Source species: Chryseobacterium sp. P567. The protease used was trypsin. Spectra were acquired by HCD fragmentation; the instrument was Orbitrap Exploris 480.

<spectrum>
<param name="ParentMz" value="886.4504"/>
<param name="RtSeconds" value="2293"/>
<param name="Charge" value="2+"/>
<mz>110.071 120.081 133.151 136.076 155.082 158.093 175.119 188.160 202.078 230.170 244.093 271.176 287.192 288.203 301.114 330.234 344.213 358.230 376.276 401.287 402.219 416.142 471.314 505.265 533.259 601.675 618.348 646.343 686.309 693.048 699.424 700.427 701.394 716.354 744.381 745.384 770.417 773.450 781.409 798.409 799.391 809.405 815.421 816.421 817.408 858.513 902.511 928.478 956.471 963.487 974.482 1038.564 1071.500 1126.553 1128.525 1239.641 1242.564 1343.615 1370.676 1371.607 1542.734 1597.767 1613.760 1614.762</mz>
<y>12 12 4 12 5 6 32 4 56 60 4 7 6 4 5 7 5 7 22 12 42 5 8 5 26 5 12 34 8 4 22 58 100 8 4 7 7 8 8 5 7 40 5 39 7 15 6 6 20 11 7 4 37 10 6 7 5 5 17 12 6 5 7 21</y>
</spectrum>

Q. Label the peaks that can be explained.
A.
ion	m/z
y6	701.394
intact tag	230.170
b2	402.219
b5	809.405
y7	816.421
b7	1071.500
b4	646.343
y1	175.119
b3	533.259
b6	956.471
y11	1370.676
a4	618.348
imm Y	136.076
y3	401.287
imm F	120.081
b10	1371.607
y8	963.487
y9	1126.553
a5	781.409
y2-NH3	271.176
y10	1239.641
y7-NH3	799.391
y1-NH3	158.093
b8	1128.525
b1	287.192
a6	928.478
internal-N[Deamidated]GNE	416.142
internal-GNE	301.114
b9	1242.564
y7-H2O	798.409
b12	1597.767
a3	505.265
a10	1343.615
y2	288.203
internal-NE	244.093

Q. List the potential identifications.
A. [TMT6plex]-GDMLYFN[Deamidated]GNEILR
P(correct): 99%

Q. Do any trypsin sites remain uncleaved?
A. It has none.

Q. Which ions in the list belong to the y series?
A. y1, y2, y3, y6, y7, y8, y9, y10 and y11.

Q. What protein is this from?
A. DNA translocase FtsK (EU348_22085, A0A411DTH7, Chryseobacterium indologenes), residues 723 to 735; number of other genes with the same peptide: 5.

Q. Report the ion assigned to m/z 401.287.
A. m/z: 401.287 | Ion: y3 | Description: the last 3 residues (ILR), charge 1+